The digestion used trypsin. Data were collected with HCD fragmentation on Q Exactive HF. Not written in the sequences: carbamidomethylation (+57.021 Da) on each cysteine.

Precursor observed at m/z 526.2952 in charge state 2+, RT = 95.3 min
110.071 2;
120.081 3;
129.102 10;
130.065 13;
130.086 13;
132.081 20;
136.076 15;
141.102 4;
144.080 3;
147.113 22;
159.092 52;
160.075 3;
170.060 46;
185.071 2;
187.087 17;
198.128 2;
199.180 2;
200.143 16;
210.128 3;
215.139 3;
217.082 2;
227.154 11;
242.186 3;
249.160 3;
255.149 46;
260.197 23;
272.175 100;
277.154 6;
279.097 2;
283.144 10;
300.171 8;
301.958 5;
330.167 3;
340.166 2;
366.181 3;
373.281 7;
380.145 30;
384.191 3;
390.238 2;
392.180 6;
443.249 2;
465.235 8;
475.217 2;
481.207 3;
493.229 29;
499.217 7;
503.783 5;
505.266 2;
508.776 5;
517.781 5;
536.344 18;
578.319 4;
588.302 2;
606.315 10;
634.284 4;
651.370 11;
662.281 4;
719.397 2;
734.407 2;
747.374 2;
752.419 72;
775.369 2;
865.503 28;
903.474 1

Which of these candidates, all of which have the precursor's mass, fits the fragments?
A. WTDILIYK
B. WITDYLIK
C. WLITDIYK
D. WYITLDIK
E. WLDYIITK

The answer is WITDYLIK, option B. Series b and y, matched ions: 3 for A, 8 for B, 4 for C, 3 for D and 4 for E.

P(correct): 99%
Assignments: 147.11 is y1 +K; 260.20 is y2 +I; 373.28 is y3 +L; 536.34 is y4 +Y; 651.37 is y5 +D; 752.42 is y6 +T; 865.50 is y7 +I; 300.17 is b2 +WI; 129.10 is y1-H2O; 130.09 is y1-NH3; 242.19 is y2-H2O; 734.41 is y6-H2O; 272.18 is a2; 517.78 is prec-NH3^2; 215.14 is int IT; 217.08 is int TD; 249.16 is int YL-CO; 277.15 is int YL; 279.10 is int DY; 330.17 is int ITD; 380.15 is int TDY; 390.24 is int YLI; 392.18 is int DYL; 493.23 is int ITDY; 505.27 is int DYLI; 136.08 is immonium Y; 159.09 is immonium W